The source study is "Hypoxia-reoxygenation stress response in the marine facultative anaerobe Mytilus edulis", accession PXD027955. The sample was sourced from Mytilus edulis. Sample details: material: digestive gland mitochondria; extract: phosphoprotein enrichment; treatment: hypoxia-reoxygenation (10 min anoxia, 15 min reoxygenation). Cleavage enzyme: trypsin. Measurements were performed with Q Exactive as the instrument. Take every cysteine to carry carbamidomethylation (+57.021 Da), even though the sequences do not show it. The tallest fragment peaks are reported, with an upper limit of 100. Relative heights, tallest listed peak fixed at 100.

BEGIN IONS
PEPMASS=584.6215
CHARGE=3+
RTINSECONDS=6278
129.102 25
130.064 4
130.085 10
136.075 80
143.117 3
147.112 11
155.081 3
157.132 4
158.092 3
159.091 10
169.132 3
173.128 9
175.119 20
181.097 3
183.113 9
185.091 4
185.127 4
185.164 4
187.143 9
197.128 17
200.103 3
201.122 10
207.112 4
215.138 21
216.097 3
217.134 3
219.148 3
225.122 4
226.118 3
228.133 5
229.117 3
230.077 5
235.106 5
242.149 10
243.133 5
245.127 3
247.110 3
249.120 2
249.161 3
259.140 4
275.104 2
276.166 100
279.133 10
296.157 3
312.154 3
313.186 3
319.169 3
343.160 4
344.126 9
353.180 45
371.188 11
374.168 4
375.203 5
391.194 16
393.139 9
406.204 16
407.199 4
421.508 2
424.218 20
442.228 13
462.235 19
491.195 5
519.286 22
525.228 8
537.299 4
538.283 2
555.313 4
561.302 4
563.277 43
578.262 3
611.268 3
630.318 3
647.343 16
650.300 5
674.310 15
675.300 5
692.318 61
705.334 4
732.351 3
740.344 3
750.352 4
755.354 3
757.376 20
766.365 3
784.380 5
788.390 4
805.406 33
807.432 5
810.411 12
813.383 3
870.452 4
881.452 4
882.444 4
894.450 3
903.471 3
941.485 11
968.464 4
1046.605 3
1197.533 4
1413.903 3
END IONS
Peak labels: y1 at 175.12 | y2 at 276.17 | y3 at 391.19 | y5 at 563.28 | y6 at 692.32 | y7 at 805.41 | y8 at 968.46 | y10 at 1197.53 | y13 2+ at 755.35 | b2 at 243.13 | b3 at 371.19 | b4 at 442.23 | b5 at 555.31 | b7 at 784.38 | y1-NH3 at 158.09 | y2-NH3 at 259.14 | y3-NH3 at 374.17 | y6-H2O at 674.31 | b2-H2O at 225.12 | b3-H2O at 353.18 | b4-H2O at 424.22 | b5-H2O at 537.30 | b5-NH3 at 538.28 | b7-H2O at 766.37 | a2 at 215.14 | internal AI-CO at 157.13 | internal AI at 185.13 | internal QA at 200.10 | internal IN at 228.13 | internal ND at 230.08 | internal LQ at 242.15 | internal LQA at 313.19 | internal IND at 343.16 | internal NDY at 393.14 | immonium Y at 136.08
Possible sequences: {"ELQAINDYLETADTR": 0.99}
Chemical formula: C74H118N20O29
Share of listed intensity explained: 58%
Bond coverage: 11 of 14
Protein match: CLIC2 (MEDL_40750, A0A8S3T1F6)
Species: Mytilus edulis
Neutral mass: 1750.843 Da